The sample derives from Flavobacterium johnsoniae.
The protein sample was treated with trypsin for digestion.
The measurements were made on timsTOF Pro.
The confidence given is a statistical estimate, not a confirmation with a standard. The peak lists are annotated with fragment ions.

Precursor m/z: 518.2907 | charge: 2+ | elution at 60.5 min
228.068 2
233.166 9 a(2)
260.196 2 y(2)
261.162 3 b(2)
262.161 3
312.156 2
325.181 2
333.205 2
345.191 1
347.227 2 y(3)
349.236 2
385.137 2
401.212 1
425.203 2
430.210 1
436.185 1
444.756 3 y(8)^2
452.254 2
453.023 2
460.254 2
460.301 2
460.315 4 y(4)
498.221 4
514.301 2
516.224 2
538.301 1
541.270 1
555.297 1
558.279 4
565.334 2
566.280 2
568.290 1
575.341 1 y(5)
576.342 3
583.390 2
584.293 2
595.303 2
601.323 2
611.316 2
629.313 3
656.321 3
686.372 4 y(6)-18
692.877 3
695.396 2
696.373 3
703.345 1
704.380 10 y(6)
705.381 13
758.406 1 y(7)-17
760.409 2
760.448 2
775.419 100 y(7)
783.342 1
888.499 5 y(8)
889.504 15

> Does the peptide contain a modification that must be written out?
No, none.

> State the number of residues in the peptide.
Peptide length = 9 residues.

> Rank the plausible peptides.
FLAEDLSIK
Conf.: firm
Alternatives: nothing close